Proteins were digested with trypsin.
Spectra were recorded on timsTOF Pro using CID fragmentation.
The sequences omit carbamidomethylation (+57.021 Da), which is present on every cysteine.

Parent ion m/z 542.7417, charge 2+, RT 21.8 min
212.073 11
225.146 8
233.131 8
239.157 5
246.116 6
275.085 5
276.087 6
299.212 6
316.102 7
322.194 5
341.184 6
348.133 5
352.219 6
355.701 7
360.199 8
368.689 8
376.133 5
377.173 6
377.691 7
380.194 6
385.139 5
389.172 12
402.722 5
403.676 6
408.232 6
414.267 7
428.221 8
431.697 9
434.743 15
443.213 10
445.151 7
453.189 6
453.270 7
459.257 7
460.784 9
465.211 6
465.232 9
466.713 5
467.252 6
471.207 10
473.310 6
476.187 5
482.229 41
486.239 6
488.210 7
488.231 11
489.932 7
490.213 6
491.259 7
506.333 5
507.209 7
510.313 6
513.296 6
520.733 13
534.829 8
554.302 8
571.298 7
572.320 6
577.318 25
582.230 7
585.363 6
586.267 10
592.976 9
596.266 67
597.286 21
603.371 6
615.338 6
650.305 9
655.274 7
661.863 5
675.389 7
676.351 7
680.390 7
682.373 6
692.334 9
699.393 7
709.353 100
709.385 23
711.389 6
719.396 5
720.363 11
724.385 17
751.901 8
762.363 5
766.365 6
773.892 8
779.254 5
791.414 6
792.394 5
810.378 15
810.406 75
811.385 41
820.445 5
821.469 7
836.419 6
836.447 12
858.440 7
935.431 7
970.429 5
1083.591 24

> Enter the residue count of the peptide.
9 residues.

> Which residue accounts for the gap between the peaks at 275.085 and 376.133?
A gap of 101.048 fits threonine (T), residue mass 101.048.

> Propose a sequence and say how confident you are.
* GGCTINCFR | 0.90

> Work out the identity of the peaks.
322.194 = y2 +FR, 482.229 = y3 +C, 596.266 = y4 +N, 709.353 = y5 +I, 810.406 = y6 +T, 970.429 = y7 +C, 275.085 = b3 +GGC, 376.133 = b4 +T, 692.334 = y5-NH3, 792.394 = y6-H2O, 471.207 = b5-H2O

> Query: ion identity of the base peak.
The m/z 709.353 peak is y5, meaning the last 5 residues (INCFR), charge 1+.

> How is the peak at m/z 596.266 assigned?
m/z 596.266 is assigned as y4, that is, the last 4 residues (NCFR), charge 1+.

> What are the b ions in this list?
b3 and b4.

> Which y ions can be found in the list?
y2, y3, y4, y5, y6 and y7.